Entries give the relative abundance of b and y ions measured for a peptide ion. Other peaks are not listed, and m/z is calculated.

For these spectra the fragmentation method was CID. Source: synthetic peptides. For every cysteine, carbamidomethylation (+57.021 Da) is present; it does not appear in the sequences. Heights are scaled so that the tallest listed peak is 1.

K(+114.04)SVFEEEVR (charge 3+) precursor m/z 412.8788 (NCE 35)
175.1190,"0.250" "y1"
202.1186,"0.020" "y3(2+)"
215.1264,"0.010" "b3(2+)"
266.6399,"0.190" "y4(2+)"
274.1874,"0.480" "y2"
288.6606,"0.110" "b4(2+)"
330.1772,"0.120" "b2"
331.1612,"0.230" "y5(2+)"
353.1819,"0.690" "b5(2+)"
403.2299,"0.590" "y3"
404.6954,"0.250" "y6(2+)"
417.7032,"0.150" "b6(2+)"
429.2456,"0.550" "b3"
454.2296,"0.040" "y7(2+)"
482.2245,"0.380" "b7(2+)"
532.2725,"1.000" "y4"
576.3140,"0.440" "b4"
661.3151,"0.230" "y5"
705.3566,"0.220" "b5"
808.3835,"0.040" "y6"
834.3992,"0.030" "b6"

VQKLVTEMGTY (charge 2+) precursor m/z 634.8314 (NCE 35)
182.0812,"0.081" "y1"
228.1343,"0.311" "b2"
283.1288,"0.216" "y2"
340.1503,"0.149" "y3"
356.2292,"0.135" "b3"
465.2599,"0.041" "b8(2+)"
469.3133,"0.162" "b4"
471.1908,"0.324" "y4"
493.7706,"0.108" "b9(2+)"
521.2679,"0.122" "y9(2+)"
544.2944,"0.865" "b10(2+)"
568.3817,"1.000" "b5"
585.2972,"0.852" "y10(2+)"
600.2334,"0.176" "y5"
669.4294,"0.284" "b6"
701.2811,"0.919" "y6"
798.4720,"0.324" "b7"
800.3495,"0.122" "y7"
913.4335,"0.284" "y8"
929.5125,"0.406" "b8"
986.5339,"0.081" "b9"
1041.5286,"0.378" "y9"
1087.5817,"0.122" "b10"

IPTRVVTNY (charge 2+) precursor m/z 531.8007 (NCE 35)
182.0812,"0.100" "y1"
211.1441,"0.030" "b2"
296.1241,"0.170" "y2"
333.7185,"0.040" "b6(2+)"
397.1718,"0.360" "y3"
426.7323,"0.020" "y7(2+)"
441.2638,"0.420" "b8(2+)"
468.2929,"0.040" "b4"
475.2587,"1.000" "y8(2+)"
496.2402,"0.060" "y4"
567.3613,"0.120" "b5"
595.3086,"0.020" "y5"
666.4297,"0.800" "b6"
751.4097,"0.030" "y6"
767.4774,"0.390" "b7"
852.4574,"0.210" "y7"
881.5203,"0.300" "b8"
949.5101,"0.210" "y8"

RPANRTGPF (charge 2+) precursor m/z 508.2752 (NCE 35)
166.0863,"0.020" "y1"
220.1242,"0.010" "b4(2+)"
254.1611,"0.150" "b2"
263.1390,"0.590" "y2"
289.1583,"0.040" "y5(2+)"
298.1748,"0.180" "b5(2+)"
320.1605,"0.140" "y3"
325.1983,"0.130" "b3"
346.1797,"0.020" "y6(2+)"
348.6986,"0.070" "b6(2+)"
377.2094,"0.120" "b7(2+)"
381.6983,"0.050" "y7(2+)"
421.2082,"0.080" "y4"
425.7357,"0.530" "b8(2+)"
430.2247,"0.510" "y8(2+)"
439.2412,"0.090" "b4"
577.3093,"0.580" "y5"
595.3423,"0.040" "b5"
691.3522,"0.090" "y6"
762.3893,"0.160" "y7"
859.4421,"1.000" "y8"

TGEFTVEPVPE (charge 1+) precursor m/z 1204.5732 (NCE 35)
435.1874,"0.010" "b4"
441.2344,"0.060" "y4"
570.2770,"0.090" "y5"
635.3035,"0.040" "b6"
669.3454,"0.020" "y6"
764.3461,"0.180" "b7"
861.3989,"0.040" "b8"
917.4615,"0.020" "y8"
960.4673,"1.000" "b9"
1057.5200,"0.030" "b10"

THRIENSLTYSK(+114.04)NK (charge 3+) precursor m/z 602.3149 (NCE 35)
239.1139,"0.030" "b2"
261.1557,"0.050" "y2"
295.6665,"0.010" "y4(2+)"
319.1745,"0.030" "b5(2+)"
376.1959,"0.060" "b6(2+)"
377.1981,"0.070" "y5(2+)"
395.2150,"0.020" "b3"
419.7119,"0.330" "b7(2+)"
427.7220,"0.120" "y6(2+)"
476.2540,"0.570" "b8(2+)"
484.2640,"0.030" "y7(2+)"
503.2936,"0.130" "y3"
508.2990,"0.040" "b4"
526.7778,"0.420" "b9(2+)"
527.7800,"0.210" "y8(2+)"
584.8015,"0.190" "y9(2+)"
590.3256,"1.000" "y4"
608.3094,"0.020" "b10(2+)"
637.3416,"0.050" "b5"
649.3228,"0.010" "y10(2+)"
651.8255,"0.110" "b11(2+)"
705.8648,"0.020" "y11(2+)"
751.3846,"0.040" "b6"
753.3890,"0.420" "y5"
772.8944,"0.110" "b12(2+)"
783.9153,"0.120" "y12(2+)"
829.9159,"0.070" "b13(2+)"
838.4166,"0.100" "b7"
852.4448,"0.010" "y13(2+)"
854.4366,"0.590" "y6"
951.5007,"0.120" "b8"
967.5207,"0.020" "y7"
1052.5483,"0.040" "b9"

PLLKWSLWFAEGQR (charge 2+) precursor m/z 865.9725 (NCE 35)
303.1775,"0.010" "y2"
324.2282,"0.130" "b3"
360.1990,"0.140" "y3"
452.3231,"0.180" "b4"
489.2416,"0.110" "y4"
503.7589,"0.030" "y8(2+)"
512.8026,"0.020" "b8(2+)"
547.2749,"0.050" "y9(2+)"
560.2787,"0.220" "y5"
621.8553,"0.070" "b10(2+)"
638.4025,"0.310" "b5"
640.3146,"0.020" "y10(2+)"
686.3766,"0.020" "b11(2+)"
704.3621,"0.250" "y11(2+)"
707.3471,"0.450" "y6"
714.8873,"0.040" "b12(2+)"
725.4344,"0.090" "b6"
760.9041,"0.160" "y12(2+)"
778.9166,"0.020" "b13(2+)"
817.4461,"0.090" "y13(2+)"
838.5186,"0.290" "b7"
893.4265,"0.570" "y7"
1006.5105,"0.280" "y8"
1024.5979,"0.210" "b8"
1093.5425,"0.800" "y9"
1171.6663,"0.130" "b9"
1242.7034,"0.100" "b10"
1279.6218,"1.000" "y10"
1371.7460,"0.110" "b11"
1407.7168,"0.120" "y11"
1520.8009,"0.040" "y12"
1556.8260,"0.040" "b13"

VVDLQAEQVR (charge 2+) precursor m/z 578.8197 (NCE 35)
175.1190,"0.120" "y1"
199.1441,"0.130" "b2"
274.1874,"0.180" "y2"
301.6665,"0.020" "y5(2+)"
314.1711,"0.300" "b3"
365.6957,"0.060" "y6(2+)"
402.2459,"0.260" "y3"
422.2378,"0.050" "y7(2+)"
427.2551,"0.240" "b4"
479.7513,"0.240" "y8(2+)"
529.2855,"0.160" "y9(2+)"
531.2885,"0.590" "y4"
555.3137,"0.380" "b5"
602.3256,"0.760" "y5"
626.3508,"0.250" "b6"
730.3842,"0.750" "y6"
755.3934,"0.160" "b7"
843.4683,"0.230" "y7"
883.4520,"0.150" "b8"
958.4952,"1.000" "y8"
982.5204,"0.300" "b9"